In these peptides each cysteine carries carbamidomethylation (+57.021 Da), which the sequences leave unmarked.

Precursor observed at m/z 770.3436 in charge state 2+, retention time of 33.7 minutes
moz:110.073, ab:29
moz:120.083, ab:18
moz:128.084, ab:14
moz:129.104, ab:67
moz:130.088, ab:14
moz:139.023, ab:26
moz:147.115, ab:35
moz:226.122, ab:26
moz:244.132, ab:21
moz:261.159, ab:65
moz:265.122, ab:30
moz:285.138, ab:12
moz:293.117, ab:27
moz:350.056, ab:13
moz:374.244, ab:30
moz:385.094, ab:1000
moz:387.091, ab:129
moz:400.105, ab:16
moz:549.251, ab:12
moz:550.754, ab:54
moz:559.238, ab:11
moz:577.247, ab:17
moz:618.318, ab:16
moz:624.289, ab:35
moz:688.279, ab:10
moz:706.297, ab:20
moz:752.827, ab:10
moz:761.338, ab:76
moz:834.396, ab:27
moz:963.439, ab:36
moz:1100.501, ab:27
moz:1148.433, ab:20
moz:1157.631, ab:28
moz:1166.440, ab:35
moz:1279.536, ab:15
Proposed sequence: EYFHETDEDINK (secure)
Elemental formula: C67H94N16O26; Precursor error: +13.1 ppm; Share of listed intensity explained: 37%; Stretches of unproven order: E1-Y2, T6-D7, E8-D9
Identified fragments: 110.073: immonium H, 120.083: immonium F, 129.104: y1-H2O, 130.088: y1-NH3, 147.115: y1, 244.132: y2-NH3, 261.159: y2, 265.122: a2, 293.117: b2, 374.244: y3, 549.251: a4, 550.754: y9^2, 559.238: b4-H2O, 577.247: b4, 618.318: y5, 624.289: y10^2, 688.279: b5-H2O, 706.297: b5, 761.338: parent-H2O^2, 834.396: y7, 963.439: y8, 1100.501: y9, 1148.433: b9-H2O, 1166.440: b9, 1279.536: b10

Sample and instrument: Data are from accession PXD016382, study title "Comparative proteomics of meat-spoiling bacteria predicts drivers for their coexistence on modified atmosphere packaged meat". Sample details: material: bacterial cells; medium: meat simulation medium; time: exponential growth phase. The digesting enzyme was trypsin. How were the spectra acquired? On Q Exactive HF-X, using HCD.